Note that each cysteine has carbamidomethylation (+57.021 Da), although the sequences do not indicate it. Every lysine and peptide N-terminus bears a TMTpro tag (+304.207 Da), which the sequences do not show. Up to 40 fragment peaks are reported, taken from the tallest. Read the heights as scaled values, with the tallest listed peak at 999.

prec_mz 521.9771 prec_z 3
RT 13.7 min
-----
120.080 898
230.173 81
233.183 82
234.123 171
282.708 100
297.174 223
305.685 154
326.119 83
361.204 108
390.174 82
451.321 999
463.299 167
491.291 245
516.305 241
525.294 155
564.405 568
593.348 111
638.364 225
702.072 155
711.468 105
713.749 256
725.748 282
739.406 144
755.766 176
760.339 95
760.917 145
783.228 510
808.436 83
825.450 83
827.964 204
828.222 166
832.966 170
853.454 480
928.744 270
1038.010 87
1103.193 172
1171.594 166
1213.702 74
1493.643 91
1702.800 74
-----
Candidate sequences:
1) WFTNFLK 99%
PTMs: only the fixed ones
Mass error: -0.7 ppm
Matched intensity: 48%
Bonds covered: 6 of 6
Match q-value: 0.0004
From protein: Mitochondrial amidoxime reducing component 2 (MTARC2, Q969Z3)
Location: 167-173
Protein's organism: Homo sapiens
Precursor neutral mass: 1562.909 Da
Order not fixed by the main ion series: none
Fragment matches: 120.080 Imm-F | 282.708 y2++ | 451.321 y1 | 463.299 a1 | 491.291 b1 | 516.305 p-NH3+++ | 564.405 y2 | 638.364 b2 | 711.468 y3 | 739.406 b3 | 853.454 b4

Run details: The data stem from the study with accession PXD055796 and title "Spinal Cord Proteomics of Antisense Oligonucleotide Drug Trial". The specimen is from Homo sapiens. Sample conditions: run type: fraction series; material: spinal cord tissue; extract: high-pH reversed-phase peptide fraction; fraction: 58. Digested with trypsin. Fragmentation was carried out by HCD, with Orbitrap Astral as the instrument.